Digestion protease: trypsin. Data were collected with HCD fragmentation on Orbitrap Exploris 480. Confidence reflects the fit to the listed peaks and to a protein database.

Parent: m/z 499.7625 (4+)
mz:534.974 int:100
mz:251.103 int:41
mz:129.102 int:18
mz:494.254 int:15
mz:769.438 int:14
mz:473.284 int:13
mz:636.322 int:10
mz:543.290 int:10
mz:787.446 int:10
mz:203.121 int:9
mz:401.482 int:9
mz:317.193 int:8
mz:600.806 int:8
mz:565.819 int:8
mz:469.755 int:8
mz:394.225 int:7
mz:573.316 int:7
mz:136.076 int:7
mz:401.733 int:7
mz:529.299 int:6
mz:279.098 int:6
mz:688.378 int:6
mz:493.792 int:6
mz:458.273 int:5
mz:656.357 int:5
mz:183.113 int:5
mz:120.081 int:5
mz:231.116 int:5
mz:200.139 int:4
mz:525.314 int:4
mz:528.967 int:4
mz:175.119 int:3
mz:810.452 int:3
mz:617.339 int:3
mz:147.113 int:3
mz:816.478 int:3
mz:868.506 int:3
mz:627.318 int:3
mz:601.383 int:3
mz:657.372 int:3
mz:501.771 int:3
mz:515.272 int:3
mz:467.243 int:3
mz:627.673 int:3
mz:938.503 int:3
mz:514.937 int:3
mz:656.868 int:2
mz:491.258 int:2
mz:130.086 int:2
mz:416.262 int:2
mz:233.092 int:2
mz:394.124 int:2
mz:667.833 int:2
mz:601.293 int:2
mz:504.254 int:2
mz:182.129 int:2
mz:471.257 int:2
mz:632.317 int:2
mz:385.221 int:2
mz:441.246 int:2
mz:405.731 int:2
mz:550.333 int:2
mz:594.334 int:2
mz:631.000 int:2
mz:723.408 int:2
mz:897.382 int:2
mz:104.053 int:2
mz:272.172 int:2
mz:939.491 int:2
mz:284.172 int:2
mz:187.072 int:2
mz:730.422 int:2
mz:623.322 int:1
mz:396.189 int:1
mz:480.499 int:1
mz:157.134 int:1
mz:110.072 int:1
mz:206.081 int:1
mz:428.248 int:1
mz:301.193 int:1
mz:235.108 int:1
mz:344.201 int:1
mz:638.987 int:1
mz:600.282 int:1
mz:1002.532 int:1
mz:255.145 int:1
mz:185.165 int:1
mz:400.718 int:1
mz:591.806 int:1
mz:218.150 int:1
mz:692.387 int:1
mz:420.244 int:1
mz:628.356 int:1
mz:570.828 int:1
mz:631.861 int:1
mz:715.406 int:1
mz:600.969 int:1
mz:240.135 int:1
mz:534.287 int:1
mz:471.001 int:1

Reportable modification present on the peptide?
No, nothing to report.

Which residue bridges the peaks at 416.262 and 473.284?
Here the gap is 57.022, a match for glycine (G) with its residue mass of 57.021.

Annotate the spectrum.
136.076 = Y immonium, 175.119 = y1, 187.072 = internal-GE, 200.139 = internal-AK, 251.103 = a2, 279.098 = b2, 301.193 = y6++, 317.193 = y3, 385.221 = y8-H2O++, 394.124 = b3, 394.225 = y8++, 401.482 = y15++++, 401.733 = y15++++ 13C, 416.262 = y4, 458.273 = y9++, 473.284 = y5, 493.792 = y10++, 504.254 = internal-PRSY, 534.974 = y15+++, 550.333 = y11++, 573.316 = y16+++, 601.383 = y6, 617.339 = internal-PRSYL, 627.673 = y17+++, 631.861 = y12++, 688.378 = internal-PRSYLA, 730.422 = y7, 769.438 = y8-H2O, 787.446 = y8, 897.382 = b7

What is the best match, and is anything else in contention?
DYDPRSYLAKGEKGVAAR (99%)